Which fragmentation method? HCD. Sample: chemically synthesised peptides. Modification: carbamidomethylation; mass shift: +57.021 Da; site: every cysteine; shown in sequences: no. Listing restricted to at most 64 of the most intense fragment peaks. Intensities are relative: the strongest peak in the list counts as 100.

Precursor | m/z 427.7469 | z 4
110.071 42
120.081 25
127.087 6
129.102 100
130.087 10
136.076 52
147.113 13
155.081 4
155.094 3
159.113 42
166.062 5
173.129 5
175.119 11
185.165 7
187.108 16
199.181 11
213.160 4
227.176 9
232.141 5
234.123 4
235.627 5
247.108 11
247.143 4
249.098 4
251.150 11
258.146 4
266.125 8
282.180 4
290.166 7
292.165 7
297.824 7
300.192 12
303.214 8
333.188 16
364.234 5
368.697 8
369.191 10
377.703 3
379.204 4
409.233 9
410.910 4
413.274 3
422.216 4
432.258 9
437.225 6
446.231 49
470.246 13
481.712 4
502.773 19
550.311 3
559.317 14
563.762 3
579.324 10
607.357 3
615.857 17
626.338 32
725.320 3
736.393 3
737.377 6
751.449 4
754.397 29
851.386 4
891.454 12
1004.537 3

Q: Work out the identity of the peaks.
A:
110.071,Imm-H
136.076,Imm-Y
159.113,int. SV-CO
175.119,y1
185.165,int. VL-CO
187.108,int. SV
199.181,int. LL-CO
213.160,int. VL
227.176,int. LL
232.141,y2
235.627,y4 2+
251.150,int. IH
266.125,int. HQ
282.180,int. SVL-H2O
292.165,b2
297.824,y8 3+
300.192,int. SVL
333.188,y3
364.234,int. LIH
368.697,y7-H2O 2+
369.191,y7-NH3 2+
377.703,y7 2+
410.910,y11 3+
413.274,int. SVLL
422.216,int. HQGV
437.225,y8-H2O 2+
446.231,y8 2+
470.246,y4
502.773,y9 2+
550.311,y10-H2O 2+
559.317,y10 2+
615.857,y11 2+
626.338,y6
736.393,y7-H2O
754.397,y7
891.454,y8
1004.537,y9

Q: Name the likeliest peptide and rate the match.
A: YKSVLLIHQGVHTGR 0.99

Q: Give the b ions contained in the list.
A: b2.

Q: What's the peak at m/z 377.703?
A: The peak at m/z 377.703 is y7 2+: the last 7 residues (QGVHTGR), charge 2+.

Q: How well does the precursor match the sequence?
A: A theoretical m/z of 427.7468 puts the error at +0.3 ppm.

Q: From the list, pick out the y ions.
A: y1, y2, y3, y4, y6, y7, y8, y9, y10 and y11.